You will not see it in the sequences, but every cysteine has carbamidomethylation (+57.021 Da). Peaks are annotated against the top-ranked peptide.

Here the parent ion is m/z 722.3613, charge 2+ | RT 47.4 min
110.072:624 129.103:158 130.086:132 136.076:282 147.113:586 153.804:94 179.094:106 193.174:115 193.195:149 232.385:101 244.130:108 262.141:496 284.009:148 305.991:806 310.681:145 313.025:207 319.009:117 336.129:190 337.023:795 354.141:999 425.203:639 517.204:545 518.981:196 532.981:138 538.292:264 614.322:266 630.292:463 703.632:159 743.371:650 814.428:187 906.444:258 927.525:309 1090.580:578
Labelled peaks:
y(1) +K 147.113
y(2) +D 262.141
y(3) +Y 425.203
y(4) +I 538.292
y(6) +LY 814.428
y(7) +L 927.525
y(8) +Y 1090.580
y(9) 2+ +H 614.322
b(3) +DTH 354.141
b(4) +Y 517.204
b(5) +L 630.292
b(6) +L 743.371
b(7) +Y 906.444
y(1)-H2O 129.103
y(1)-NH3 130.086
y(2)-H2O 244.130
b(3)-H2O 336.129
immonium H 110.072
immonium Y 136.076
Call: DTHYLLYIYDK
Estimated probability: 0.99
Close rivals: none in contention
Mods: none | Calculated mass: 1442.7082 Da | Error: -0.1 ppm | Measured neutral mass: 1442.708 Da | Residues whose order the peaks leave open: D1-T2

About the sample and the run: Sample species: Homo sapiens. How were the ions fragmented? By HCD.